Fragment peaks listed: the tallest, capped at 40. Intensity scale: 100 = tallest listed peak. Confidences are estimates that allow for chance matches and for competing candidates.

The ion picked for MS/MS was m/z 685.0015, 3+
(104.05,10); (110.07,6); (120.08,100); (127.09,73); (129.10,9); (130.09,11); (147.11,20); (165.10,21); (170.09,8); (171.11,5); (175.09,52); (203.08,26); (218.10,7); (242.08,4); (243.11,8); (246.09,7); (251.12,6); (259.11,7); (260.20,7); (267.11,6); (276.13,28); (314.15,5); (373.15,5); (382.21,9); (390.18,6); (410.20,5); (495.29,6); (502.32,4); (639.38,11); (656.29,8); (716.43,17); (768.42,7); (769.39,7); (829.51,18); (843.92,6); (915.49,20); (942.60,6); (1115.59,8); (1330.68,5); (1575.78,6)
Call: AMFQNMTNSLFEHELIK (confidence 99%)
PTMs: none
Elemental formula: C91H141N23O27S2
Precursor error: +0.9 ppm
Share of listed intensity explained: 60%
Bond coverage: 8 of 16
Marked peaks: 104.05 immonium M, 110.07 immonium H, 120.08 immonium F, 129.10 y1-18, 130.09 y1-17, 147.11 y1, 175.09 a2, 203.08 b2, 218.10 internal-NM-28, 243.11 internal-QN, 246.09 internal-NM, 260.20 y2, 267.11 internal-EH, 276.13 internal-FQ, 390.18 internal-FQN, 502.32 y4, 639.38 y5, 768.42 y6, 915.49 y7, 1575.78 y13

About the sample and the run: Digestion enzyme: trypsin. Recorded on Q Exactive. Fragment peaks have been charge-reduced to 1+ wherever their charge could be determined.